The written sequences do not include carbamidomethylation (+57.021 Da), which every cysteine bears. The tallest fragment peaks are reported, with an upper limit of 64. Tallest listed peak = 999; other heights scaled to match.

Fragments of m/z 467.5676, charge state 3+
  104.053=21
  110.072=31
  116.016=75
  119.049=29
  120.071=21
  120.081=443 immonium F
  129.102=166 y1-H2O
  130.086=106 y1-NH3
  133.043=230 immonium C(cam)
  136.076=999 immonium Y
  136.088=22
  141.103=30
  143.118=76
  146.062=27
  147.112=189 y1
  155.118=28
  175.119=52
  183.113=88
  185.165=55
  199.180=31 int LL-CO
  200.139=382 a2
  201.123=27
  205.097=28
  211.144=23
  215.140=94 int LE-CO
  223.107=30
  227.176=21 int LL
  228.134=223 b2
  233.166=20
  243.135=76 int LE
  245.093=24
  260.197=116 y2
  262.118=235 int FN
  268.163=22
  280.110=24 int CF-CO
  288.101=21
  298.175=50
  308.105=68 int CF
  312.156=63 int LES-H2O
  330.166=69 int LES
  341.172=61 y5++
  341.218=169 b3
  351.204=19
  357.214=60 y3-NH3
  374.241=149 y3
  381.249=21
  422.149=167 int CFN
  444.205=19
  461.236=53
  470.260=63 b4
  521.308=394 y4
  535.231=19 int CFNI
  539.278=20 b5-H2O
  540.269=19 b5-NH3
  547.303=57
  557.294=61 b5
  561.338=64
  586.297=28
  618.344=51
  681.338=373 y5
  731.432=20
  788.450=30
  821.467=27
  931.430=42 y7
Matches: {"NLLESYCFNIK": 0.99}
Molecular formula: C63H97N15O19S; Matched intensity: 81%; Cleavages seen: 9 of 10; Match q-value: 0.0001; Source protein: Heat shock 70 kDa protein cognate 4 (PSYICH_LOCUS11085, A0A9P0D3D0); Residues: 541-551; Measured neutral mass: 1399.681 Da

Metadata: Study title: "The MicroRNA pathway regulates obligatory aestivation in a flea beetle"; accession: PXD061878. The biological material was derived from Psylliodes chrysocephalus. Sample details: material: whole body, adult females (pool of 4). The proteins were cleaved with trypsin. Fragmentation: HCD; instrument: Q Exactive.